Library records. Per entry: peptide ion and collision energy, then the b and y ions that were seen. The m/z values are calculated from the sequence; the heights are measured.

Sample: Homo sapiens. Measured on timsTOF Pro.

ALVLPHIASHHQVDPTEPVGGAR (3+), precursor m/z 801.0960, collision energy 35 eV
```text
- 185.1284 100% [b2]
- 284.1969 85% [b3]
- 303.1775 52% [y3]
- 360.1990 28% [y4]
- 397.2809 84% [b4]
- 459.2674 28% [y5]
- 494.3337 11% [b5]
- 556.3202 82% [y6]
- 588.8354 14% [b11++]
- 631.3926 26% [b6]
- 652.8647 44% [b12++]
- 681.8417 30% [y13++]
- 685.3628 38% [y7]
- 702.3989 28% [b13++]
- 744.4767 40% [b7]
- 750.3711 84% [y14++]
- 759.9124 28% [b14++]
- 786.4105 41% [y8]
- 829.4057 77% [y16++]
- 883.4632 56% [y9]
- 885.9478 52% [y17++]
- 923.4839 80% [b17++]
- 954.4772 32% [y18++]
- 998.4902 49% [y10]
- 1003.0035 93% [y19++]
- 1039.6047 46% [b10]
- 1059.5457 13% [y20++]
- 1097.5586 72% [y11]
- 1109.0798 46% [y21++]
- 1176.6637 34% [b11]
- 1225.6172 11% [y12]
```

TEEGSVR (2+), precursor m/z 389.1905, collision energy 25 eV
```text
- 231.0975 38% [b2]
- 360.1401 63% [b3]
- 418.2408 33% [y4]
- 547.2834 72% [y5]
- 676.3260 100% [y6]
```

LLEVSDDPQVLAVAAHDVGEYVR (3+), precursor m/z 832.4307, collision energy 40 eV
```text
- 227.1754 64% [b2]
- 312.1610 59% [y5++]
- 356.2180 58% [b3]
- 437.2507 100% [y3]
- 455.2864 48% [b4]
- 487.7382 30% [y8++]
- 523.2567 28% [y9++]
- 542.3184 21% [b5]
- 558.7753 38% [y10++]
- 566.2933 44% [y4]
- 608.3094 7% [y11++]
- 623.3148 68% [y5]
- 643.8280 35% [y12++]
- 657.3454 35% [b6]
- 700.3701 42% [y13++]
- 722.3832 35% [y6]
- 749.9042 62% [y14++]
- 772.3723 38% [b7]
- 813.9335 26% [y15++]
- 837.4101 9% [y7]
- 862.4600 67% [y16++]
- 919.9734 39% [y17++]
- 974.4690 31% [y8]
- 977.4869 47% [y18++]
- 997.4836 7% [b9]
- 1021.0029 60% [y19++]
- 1045.5061 24% [y9]
- 1070.5371 33% [y20++]
- 1116.5432 34% [y10]
- 1135.0583 95% [y21++]
- 1191.6005 14% [y22++]
- 1215.6117 7% [y11]
- 1286.6488 39% [y12]
- 1379.7417 18% [b13]
```

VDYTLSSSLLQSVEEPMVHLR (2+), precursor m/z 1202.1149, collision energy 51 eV
```text
- 378.1660 18% [b3]
- 425.2619 86% [y3]
- 479.2137 87% [b4]
- 524.3303 42% [y4]
- 592.2977 46% [b5]
- 679.3297 13% [b6]
- 752.4236 100% [y6]
- 766.3618 78% [b7]
- 853.3938 27% [b8]
- 881.4662 27% [y7]
- 966.4778 40% [b9]
- 1010.5088 48% [y8]
- 1079.5619 69% [b10]
- 1109.5771 12% [y9]
- 1196.6093 13% [y10]
- 1207.6205 24% [b11]
- 1294.6525 31% [b12]
- 1324.6678 84% [y11]
- 1437.7518 34% [y12]
```